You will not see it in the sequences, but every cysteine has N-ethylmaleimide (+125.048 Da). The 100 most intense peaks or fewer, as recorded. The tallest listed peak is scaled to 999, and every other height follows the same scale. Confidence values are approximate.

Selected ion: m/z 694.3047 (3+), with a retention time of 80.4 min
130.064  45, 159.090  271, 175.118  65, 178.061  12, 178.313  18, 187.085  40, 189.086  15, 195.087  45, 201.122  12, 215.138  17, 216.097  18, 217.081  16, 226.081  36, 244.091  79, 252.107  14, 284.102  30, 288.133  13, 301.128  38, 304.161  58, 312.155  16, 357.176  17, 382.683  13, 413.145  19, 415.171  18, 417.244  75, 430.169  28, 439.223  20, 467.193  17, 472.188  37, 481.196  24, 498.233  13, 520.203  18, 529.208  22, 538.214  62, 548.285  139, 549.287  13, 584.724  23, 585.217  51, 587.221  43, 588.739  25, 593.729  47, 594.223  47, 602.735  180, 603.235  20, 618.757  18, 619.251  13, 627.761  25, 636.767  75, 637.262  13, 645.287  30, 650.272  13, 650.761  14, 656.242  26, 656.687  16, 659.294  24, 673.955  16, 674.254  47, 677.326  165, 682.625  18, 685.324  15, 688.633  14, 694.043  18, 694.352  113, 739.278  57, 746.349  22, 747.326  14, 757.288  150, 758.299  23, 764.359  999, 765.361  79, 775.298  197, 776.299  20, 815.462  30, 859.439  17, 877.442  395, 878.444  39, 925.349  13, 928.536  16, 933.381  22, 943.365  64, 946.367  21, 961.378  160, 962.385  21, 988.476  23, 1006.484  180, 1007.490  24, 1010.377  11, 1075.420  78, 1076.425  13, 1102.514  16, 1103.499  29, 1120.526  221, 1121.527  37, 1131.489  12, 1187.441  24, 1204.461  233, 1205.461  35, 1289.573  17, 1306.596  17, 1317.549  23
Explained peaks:
175.118: y1 +R
304.161: y2 +E
417.244: y3 +L
548.285: y4 +M
677.326: y5 +E
764.359: y6 +S
382.683: y6^2
877.442: y7 +I
439.223: y7^2
1006.484: y8 +E
1120.526: y9 +N
1306.596: y10 +W
195.087: b2 +GH
252.107: b3 +G
415.171: b4 +Y
472.188: b5 +G
587.221: b6 +D
674.254: b7 +S
775.298: b8 +T
961.378: b9 +W
481.196: b9^2
1075.420: b10 +N
538.214: b10^2
1204.461: b11 +E
602.735: b11^2
1317.549: b12 +I
746.349: y6-H2O
747.326: y6-NH3
859.439: y7-H2O
988.476: y8-H2O
1102.514: y9-H2O
1103.499: y9-NH3
1289.573: y10-NH3
645.287: y10-NH3^2
656.242: b7-H2O
757.288: b8-H2O
943.365: b9-H2O
529.208: b10-H2O^2
1187.441: b11-NH3
593.729: b11-H2O^2
594.223: b11-NH3^2
650.272: b12-H2O^2
650.761: b12-NH3^2
933.381: a9
688.633: precursor-NH3^3
189.086: internal-ST
201.122: internal-IS
216.097: internal-NE-CO
217.081: internal-SE
226.081: internal-NE-H2O
244.091: internal-NE
288.133: internal-TW
301.128: internal-WN
357.176: internal-NEI
430.169: internal-WNE
159.090: immonium W
549.287: y4 13C
603.235: b11^2 13C
765.361: y6 13C
776.299: b8 13C
878.444: y7 13C
962.385: b9 13C
1007.490: y8 13C
1076.425: b10 13C
1121.527: y9 13C
1205.461: b11 13C
Candidates, best first:
#1 GHGYGDSTWNEISEMLER | very strong, 99%
Mods: none | Chemical formula: C88H129N25O32S | Error: -1.6 ppm | Bond coverage: 16 of 17 | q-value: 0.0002

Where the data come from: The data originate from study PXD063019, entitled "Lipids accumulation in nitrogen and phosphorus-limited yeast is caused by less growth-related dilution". Organisms in this study: Yarrowia lipolytica and Rhodotorula toruloides. Conditions of this sample: strain: IFO0880; material: cells; method: label-free data-dependent acquisition, Orbitrap Fusion Lumos. Enzyme: trypsin. Fragmented by HCD.